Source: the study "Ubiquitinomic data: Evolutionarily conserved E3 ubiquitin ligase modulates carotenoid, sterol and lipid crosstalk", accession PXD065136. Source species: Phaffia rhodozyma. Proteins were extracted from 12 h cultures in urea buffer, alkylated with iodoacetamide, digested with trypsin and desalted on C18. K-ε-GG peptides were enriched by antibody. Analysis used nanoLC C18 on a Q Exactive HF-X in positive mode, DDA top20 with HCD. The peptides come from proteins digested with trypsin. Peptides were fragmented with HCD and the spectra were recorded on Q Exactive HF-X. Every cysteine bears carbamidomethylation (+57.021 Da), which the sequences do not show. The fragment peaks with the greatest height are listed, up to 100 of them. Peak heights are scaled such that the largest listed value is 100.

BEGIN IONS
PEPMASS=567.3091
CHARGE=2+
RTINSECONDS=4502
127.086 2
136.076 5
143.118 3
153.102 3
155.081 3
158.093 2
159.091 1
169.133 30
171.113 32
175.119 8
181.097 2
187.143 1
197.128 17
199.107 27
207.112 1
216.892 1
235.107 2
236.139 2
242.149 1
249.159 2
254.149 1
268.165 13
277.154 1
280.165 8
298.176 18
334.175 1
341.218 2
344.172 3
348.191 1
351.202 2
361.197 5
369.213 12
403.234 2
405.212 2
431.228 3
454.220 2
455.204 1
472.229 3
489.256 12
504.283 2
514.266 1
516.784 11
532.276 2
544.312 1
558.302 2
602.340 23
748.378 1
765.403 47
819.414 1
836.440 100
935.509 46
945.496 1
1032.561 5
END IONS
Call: TPVAYIQWR
Confidence in the match: firm
Precursor mass error: +0.6 ppm; Explained intensity: 95%; Observed mass: 1132.604 Da
Assigned peaks: 136.076 [imm(Y)]; 158.093 [y1-NH3]; 159.091 [imm(W)]; 169.133 [internal PV-CO]; 171.113 [a2]; 175.119 [y1]; 181.097 [b2-H2O]; 197.128 [internal PV]; 199.107 [b2]; 207.112 [internal AY-CO]; 235.107 [internal AY]; 242.149 [internal IQ]; 249.159 [internal YI-CO]; 268.165 [internal PVA]; 277.154 [internal YI]; 280.165 [b3-H2O]; 298.176 [b3]; 334.175 [internal VAY]; 341.218 [a4]; 344.172 [y2-NH3]; 348.191 [internal AYI]; 351.202 [b4-H2O]; 361.197 [y2]; 369.213 [b4]; 405.212 [internal YIQ]; 431.228 [internal PVAY]; 472.229 [y3-NH3]; 489.256 [y3]; 504.283 [a5]; 514.266 [b5-H2O]; 516.784 [y8²⁺]; 532.276 [b5]; 544.312 [internal PVAYI]; 558.302 [precursor-H2O²⁺]; 602.340 [y4]; 748.378 [y5-NH3]; 765.403 [y5]; 819.414 [y6-NH3]; 836.440 [y6]; 935.509 [y7]; 1032.561 [y8]